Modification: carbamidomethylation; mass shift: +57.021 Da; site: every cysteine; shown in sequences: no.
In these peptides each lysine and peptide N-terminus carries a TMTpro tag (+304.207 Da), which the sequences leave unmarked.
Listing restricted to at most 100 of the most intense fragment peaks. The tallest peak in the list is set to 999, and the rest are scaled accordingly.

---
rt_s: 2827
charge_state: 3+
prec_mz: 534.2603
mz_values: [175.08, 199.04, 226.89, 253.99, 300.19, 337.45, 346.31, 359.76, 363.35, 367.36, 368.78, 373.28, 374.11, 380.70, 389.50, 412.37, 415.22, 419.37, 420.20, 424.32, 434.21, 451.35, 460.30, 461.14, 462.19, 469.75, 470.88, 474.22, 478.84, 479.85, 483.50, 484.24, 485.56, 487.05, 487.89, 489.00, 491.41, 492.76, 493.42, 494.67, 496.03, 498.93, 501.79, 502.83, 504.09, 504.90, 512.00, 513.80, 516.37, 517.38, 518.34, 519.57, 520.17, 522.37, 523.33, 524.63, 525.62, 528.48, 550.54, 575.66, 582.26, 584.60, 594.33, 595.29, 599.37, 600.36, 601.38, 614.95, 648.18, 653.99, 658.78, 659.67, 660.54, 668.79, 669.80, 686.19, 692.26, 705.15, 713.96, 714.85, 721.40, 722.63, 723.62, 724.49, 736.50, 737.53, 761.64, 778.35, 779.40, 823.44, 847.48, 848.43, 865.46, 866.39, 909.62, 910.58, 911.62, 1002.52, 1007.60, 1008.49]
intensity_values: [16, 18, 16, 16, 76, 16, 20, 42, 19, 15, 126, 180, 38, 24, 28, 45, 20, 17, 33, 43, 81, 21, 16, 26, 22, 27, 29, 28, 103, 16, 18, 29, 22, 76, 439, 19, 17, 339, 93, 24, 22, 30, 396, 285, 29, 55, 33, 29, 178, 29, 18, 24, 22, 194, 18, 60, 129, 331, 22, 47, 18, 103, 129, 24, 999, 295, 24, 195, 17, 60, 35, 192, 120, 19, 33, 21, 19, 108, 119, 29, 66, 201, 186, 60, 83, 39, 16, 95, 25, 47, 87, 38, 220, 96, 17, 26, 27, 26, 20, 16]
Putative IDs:
  ECPSSHPEPTR	99%
Error: -2.8 ppm
Share of listed intensity explained: 54%
Backbone bonds with an ion: 8 of 10
Protein: Phosphatidylinositol 4-phosphate 3-kinase C2 domain-containing subunit alpha (PIK3C2A, O00443)
Residues: 12-22
Residues whose order the peaks leave open: P7-E8, P9-T10
Fragment ions: {"599.37": "y5", "501.79": "b6(2+)", "492.76": "b6-H2O(2+)", "528.48": "precursor-H2O(3+)", "600.36": "y5+i", "865.46": "b5", "614.95": "b8(2+)", "373.28": "y3", "594.33": "b2", "368.78": "y6(2+)", "713.96": "b10(2+)", "705.15": "b10-H2O(2+)", "584.60": "y10(2+)", "866.39": "b5+i", "778.35": "b4", "847.48": "b5-H2O", "736.50": "y6", "434.21": "b1", "300.19": "y5(2+)", "823.44": "y7", "412.37": "y7(2+)", "737.53": "y6+i", "374.11": "y3+i", "848.43": "b5-H2O+i", "910.58": "y8", "1002.52": "b6", "779.40": "b4+i", "595.29": "b2+i", "1007.60": "y9", "1008.49": "y9+i"}

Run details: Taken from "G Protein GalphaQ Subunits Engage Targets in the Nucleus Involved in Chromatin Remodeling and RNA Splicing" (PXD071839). Species: Homo sapiens. The sample: strain: HEK293A; material: cells; extract: streptavidin pulldown of biotinylated proteins; multiplexed conditions: Galphaq(Q209L)-TurboID, Galphaq(wild type)-TurboID, TurboID-CaaX control. Peptides were produced with trypsin as the protease. The peptide ions were fragmented by CID; the mass spectrometer was Orbitrap Fusion. MS2 resolution: low (0.5 m/z tolerance).